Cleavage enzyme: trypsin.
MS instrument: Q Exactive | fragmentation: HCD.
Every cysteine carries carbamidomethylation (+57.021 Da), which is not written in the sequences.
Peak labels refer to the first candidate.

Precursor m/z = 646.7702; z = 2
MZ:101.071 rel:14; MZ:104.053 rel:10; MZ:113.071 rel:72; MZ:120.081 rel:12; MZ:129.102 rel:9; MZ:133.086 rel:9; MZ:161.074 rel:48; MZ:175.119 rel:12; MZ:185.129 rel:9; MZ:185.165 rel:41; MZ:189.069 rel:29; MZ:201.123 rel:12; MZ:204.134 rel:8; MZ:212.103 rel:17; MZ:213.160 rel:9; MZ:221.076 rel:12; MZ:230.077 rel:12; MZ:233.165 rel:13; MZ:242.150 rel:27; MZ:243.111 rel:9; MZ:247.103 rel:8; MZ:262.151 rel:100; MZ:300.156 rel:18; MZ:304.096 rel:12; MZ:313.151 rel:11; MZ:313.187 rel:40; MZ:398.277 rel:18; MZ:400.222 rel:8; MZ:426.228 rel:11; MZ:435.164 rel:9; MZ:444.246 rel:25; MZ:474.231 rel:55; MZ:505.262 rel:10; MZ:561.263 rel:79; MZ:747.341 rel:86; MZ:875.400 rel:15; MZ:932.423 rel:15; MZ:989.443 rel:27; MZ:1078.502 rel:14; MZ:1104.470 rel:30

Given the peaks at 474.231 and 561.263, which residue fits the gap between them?
With a residue mass of 87.032, serine (S) matches the gap of 87.032.

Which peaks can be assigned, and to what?
101.071,imm Q
104.053,imm M
161.074,a2
175.119,y1
189.069,b2
230.077,DGG internal
243.111,GGQ internal
262.151,y2
304.096,b3
474.231,y4
561.263,y5
747.341,y6
875.400,y7
932.423,y8
989.443,y9
1104.470,y10

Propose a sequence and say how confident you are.
GMDGGQWSPDSR (firm, 99%)

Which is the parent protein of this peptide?
(thale cress) hypothetical protein (AXX17_At1g70610, A0A178WJJ9, Arabidopsis thaliana), residues 445 to 456 (not unique: other genes encoding it, 2).

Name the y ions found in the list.
y1, y2, y4, y5, y6, y7, y8, y9 and y10.

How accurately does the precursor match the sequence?
Calculated m/z 646.7699 implies an error of +0.5 ppm.

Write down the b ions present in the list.
b2 and b3.